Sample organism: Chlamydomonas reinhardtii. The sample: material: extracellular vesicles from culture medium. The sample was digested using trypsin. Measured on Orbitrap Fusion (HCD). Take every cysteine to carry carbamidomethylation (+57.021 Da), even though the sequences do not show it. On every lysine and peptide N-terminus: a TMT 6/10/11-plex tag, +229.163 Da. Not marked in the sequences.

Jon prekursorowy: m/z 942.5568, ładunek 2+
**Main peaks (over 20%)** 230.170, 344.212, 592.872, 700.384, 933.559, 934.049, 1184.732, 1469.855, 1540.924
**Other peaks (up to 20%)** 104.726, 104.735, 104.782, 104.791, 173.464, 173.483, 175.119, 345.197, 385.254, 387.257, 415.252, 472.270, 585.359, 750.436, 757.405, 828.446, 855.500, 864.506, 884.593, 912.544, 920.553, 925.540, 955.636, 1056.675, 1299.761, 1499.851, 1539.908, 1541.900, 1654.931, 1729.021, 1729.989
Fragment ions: y1 +R at 175.119, y3 +PL at 385.254, y6 +AAK at 884.593, y7 +A at 955.636, y8 +T at 1056.675, y10 +GA at 1184.732, y10^2 at 592.872, y11 +N[+0.9840] at 1299.761, y13 +GL at 1469.855, y14 +A at 1540.924, b1 +N at 344.212, b2 +A at 415.252, b3 +G at 472.270, b4 +L at 585.359, b5 +N[+0.9840] at 700.384, b6 +G at 757.405, b7 +A at 828.446, b12 at 1499.851, b12^2 at 750.436, b14^2 +PL at 855.500, a2 at 387.257, prec-H2O^2 at 933.559, prec-NH3^2 at 934.049, tag ion at 230.170
Peptide: NAGLN[+0.9840]GATAAAKPLR
Confidence in the match: 0.99
Share of listed intensity explained: 74% | Bonds covered: 11 of 14 | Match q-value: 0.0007 | Neutral mass: 1883.099 Da